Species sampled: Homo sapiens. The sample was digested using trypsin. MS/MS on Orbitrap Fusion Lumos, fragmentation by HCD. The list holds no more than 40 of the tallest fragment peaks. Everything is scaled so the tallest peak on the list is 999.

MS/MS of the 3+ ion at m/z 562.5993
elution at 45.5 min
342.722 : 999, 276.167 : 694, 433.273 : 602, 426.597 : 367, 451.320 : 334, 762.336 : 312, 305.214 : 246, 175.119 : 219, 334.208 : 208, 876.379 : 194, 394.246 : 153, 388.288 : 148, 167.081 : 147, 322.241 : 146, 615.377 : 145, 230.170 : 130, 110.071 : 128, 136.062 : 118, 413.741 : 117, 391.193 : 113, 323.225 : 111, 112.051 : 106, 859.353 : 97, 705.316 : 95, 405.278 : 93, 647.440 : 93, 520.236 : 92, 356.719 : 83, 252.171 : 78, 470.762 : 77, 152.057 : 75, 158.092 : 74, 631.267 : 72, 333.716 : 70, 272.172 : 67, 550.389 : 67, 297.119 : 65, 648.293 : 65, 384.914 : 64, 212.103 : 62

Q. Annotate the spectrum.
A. 276.167 (y2), 433.273 (b1), 762.336 (y7), 305.214 (cleaved tag), 175.119 (y1), 876.379 (y8), 615.377 (b3-H3PO4), 391.193 (y3), 859.353 (y8-NH3), 705.316 (y6), 405.278 (a1), 520.236 (y4), 158.092 (y1-NH3), 631.267 (y5-NH3), 648.293 (y5), 212.103 (PN internal)

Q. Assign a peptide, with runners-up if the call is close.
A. [+304.2071]-QLS[+79.9663]PNGGQEDTR - 99%

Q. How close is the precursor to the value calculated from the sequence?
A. The calculated m/z comes out at 562.5987, for an error of +1.1 ppm.

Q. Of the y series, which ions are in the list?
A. y1, y2, y3, y4, y5, y6, y7 and y8.